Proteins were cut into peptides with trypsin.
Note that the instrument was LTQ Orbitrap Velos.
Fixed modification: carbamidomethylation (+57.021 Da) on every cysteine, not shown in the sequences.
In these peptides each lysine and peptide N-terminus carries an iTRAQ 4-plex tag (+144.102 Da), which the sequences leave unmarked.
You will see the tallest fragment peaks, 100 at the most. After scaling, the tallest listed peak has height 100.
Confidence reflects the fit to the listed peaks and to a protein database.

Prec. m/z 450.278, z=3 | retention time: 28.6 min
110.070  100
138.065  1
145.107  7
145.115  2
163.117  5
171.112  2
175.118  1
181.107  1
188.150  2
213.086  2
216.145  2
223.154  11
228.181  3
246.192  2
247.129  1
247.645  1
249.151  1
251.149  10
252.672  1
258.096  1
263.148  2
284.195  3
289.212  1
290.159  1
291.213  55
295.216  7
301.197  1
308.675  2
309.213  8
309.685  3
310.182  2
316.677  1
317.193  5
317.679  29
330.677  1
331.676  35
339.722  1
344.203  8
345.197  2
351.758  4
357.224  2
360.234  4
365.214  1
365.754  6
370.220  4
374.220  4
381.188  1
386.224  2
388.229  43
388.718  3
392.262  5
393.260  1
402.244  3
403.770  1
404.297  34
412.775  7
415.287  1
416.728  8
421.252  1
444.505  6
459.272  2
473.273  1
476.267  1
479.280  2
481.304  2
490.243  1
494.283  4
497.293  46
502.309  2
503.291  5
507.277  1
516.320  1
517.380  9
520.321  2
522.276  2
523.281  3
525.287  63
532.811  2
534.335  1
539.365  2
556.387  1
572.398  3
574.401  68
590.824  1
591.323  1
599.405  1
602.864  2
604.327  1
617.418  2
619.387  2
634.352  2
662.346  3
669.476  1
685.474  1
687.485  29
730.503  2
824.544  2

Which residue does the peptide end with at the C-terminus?
K = lysine.

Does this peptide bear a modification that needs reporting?
Modifications to report: none.

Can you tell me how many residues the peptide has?
Length: 10 residues.

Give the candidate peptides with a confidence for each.
ATAHHLGLLK
Posterior probability: 0.99

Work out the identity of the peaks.
mz,ion
110.070,immonium H
574.401,y4
525.287,b4
291.213,y1
497.293,a4
388.229,b3
331.676,b5^2
404.297,y2
687.485,y5
223.154,HL-CO internal
251.149,HL internal
517.380,y3
416.728,b7^2
412.775,y6^2
145.107,whole tag
317.193,b2
360.234,a3
370.220,b3-H2O
662.346,b5
284.195,LGL internal
263.148,b4^2
824.544,y6
634.352,a5
216.145,b1
481.304,y7^2
171.112,LG internal
188.150,a1
473.273,b8^2
556.387,y4-H2O
507.277,b4-H2O
421.252,HLGL internal

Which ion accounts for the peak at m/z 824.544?
Assignment for m/z 824.544: y6, i.e. the last 6 residues (HLGLLK), charge 1+.